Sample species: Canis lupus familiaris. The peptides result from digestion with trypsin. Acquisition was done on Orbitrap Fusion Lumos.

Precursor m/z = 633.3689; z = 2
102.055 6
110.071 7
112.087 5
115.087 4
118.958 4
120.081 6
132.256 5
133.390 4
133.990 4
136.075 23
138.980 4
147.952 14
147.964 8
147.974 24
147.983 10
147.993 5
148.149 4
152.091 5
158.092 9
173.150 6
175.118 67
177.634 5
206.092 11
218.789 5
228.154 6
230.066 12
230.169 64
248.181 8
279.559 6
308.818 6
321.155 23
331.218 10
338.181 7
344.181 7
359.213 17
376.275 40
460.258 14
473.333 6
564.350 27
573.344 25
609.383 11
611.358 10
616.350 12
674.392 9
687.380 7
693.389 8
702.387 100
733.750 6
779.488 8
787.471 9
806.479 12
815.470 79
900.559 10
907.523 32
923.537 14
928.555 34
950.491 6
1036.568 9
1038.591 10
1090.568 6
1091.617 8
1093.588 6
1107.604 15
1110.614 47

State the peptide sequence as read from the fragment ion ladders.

The precursor's neutral mass is 1264.723 Da, given m/z 633.3689 and charge 2+.

Beginning at water plus a proton (19.018), read the y ions from the C-terminus:
y1 175.118: +156.100 = R
y2 338.181: +163.063 = Y
y4 564.350: +226.169 = perhaps L/I + L/I
y5 693.389: +129.039 = E
y6 806.479: +113.090 = L/I
y7 907.523: +101.044 = T
From the last y ion to the intact peptide (MH+): 358.21 = E with the terminal +229.16

Start at 1.007 (a proton) and follow the b series from the N-terminus:
b1 359.213: +358.206 = E with the terminal +229.16
b2 460.258: +101.045 = T
b3 573.344: +113.086 = L/I
b4 702.387: +129.043 = E
b5 815.470: +113.083 = L/I
b6 928.555: +113.085 = L/I
b7 1091.617: +163.062 = Y
Delta mass, final b ion to full peptide (MH+ minus water): 156.10 = R

matched_peptide = (tmt)-ETLELLYR; calculated_mass = 1264.723 Da. The mass differences alone cannot distinguish L from I.

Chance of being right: 0.99
Peak labels:
| m/z | ion |
|---|---|
| 702.387 | b4 |
| 815.470 | b5 |
| 175.118 | y1 |
| 230.169 | whole tag |
| 928.555 | b6 |
| 907.523 | y7 |
| 564.350 | y4 |
| 573.344 | b3 |
| 136.075 | Y immonium |
| 321.155 | y2-NH3 |
| 359.213 | b1 |
| 460.258 | b2 |
| 806.479 | y6 |
| 331.218 | a1 |
| 900.559 | a6 |
| 674.392 | a4 |
| 158.092 | y1-NH3 |
| 787.471 | a5 |
| 1091.617 | b7 |
| 693.389 | y5 |
| 338.181 | y2 |
| 344.181 | internal TLE |
| 102.055 | E immonium |
| 112.087 | R-NH3 immonium |